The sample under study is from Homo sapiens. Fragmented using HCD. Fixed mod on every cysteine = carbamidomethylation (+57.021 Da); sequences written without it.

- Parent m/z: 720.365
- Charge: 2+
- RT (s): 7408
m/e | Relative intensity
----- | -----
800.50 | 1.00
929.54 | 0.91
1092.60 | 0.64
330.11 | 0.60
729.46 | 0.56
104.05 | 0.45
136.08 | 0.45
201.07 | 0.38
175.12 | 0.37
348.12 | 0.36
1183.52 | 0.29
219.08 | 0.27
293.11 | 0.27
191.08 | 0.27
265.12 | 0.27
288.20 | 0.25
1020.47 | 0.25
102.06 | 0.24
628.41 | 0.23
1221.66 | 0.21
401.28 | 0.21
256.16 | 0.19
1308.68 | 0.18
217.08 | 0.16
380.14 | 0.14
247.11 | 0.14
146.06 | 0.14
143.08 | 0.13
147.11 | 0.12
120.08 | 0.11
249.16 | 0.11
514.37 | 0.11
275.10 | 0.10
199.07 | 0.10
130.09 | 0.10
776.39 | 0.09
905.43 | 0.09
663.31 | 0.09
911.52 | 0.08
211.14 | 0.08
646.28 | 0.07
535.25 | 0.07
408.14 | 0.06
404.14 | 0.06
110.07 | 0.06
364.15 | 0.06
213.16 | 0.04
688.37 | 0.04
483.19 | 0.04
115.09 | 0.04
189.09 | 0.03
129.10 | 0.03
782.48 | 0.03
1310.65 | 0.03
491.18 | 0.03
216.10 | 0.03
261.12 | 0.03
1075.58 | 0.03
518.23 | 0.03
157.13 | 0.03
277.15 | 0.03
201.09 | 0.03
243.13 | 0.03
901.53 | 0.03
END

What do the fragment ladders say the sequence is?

Precursor: m/z 720.365; charge: 2+; neutral mass: 1438.715 Da.

Here is the y series, read from the C-terminus and starting from water plus a proton (19.018):
y1 175.12: +156.10 = R
y2 288.20: +113.08 = L/I
y3 401.28: +113.08 = L/I
y4 514.37: +113.09 = L/I
y5 628.41: +114.04 = N
y6 729.46: +101.05 = T
y7 800.50: +71.04 = A
y8 929.54: +129.04 = E
y9 1092.60: +163.06 = Y
y11 1308.68: +216.08 = perhaps D + T, or E + S (order unknown)
Last y ion to MH+: 131.04 = M

b series, read from the N-terminus, starting from a proton (1.007):
b2 219.08: +218.07 = perhaps A + M(+15.99), or M + S (order unknown)
b3 348.12: +129.04 = E

Across the two ladders, b 219.08 to the complement of y 1308.68: 87.03 = S

The matched sequence, MSEYEATNLLIR, has a theoretical mass of 1438.713 Da. These steps cannot tell L from I.

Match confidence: 0.99
Annotation: 102.06 [E immonium]; 104.05 [M immonium]; 136.08 [Y immonium]; 175.12 [y(1)]; 189.09 [SE-CO internal]; 191.08 [a(2)]; 199.07 [SE-H2O internal]; 201.07 [b(2)-H2O]; 201.09 [EA internal]; 216.10 [TN internal]; 217.08 [SE internal]; 219.08 [b(2)]; 265.12 [EY-CO internal]; 275.10 [EY-H2O internal]; 288.20 [y(2)]; 293.11 [EY internal]; 330.11 [b(3)-H2O]; 348.12 [b(3)]; 364.15 [YEA internal]; 380.14 [SEY internal]; 401.28 [y(3)]; 514.37 [y(4)]; 628.41 [y(5)]; 729.46 [y(6)]; 782.48 [y(7)-H2O]; 800.50 [y(7)]; 911.52 [y(8)-H2O]; 929.54 [y(8)]; 1092.60 [y(9)]; 1308.68 [y(11)]
Apparently also in the isolation window: AAIYDEIQQEMK [z=2] - 143.08 [b(2)]; 147.11 [y(1)]; 256.16 [b(3)]; 535.25 [y(4)]; 776.39 [y(6)]; 1020.47 [y(8)]; 1183.52 [y(9)]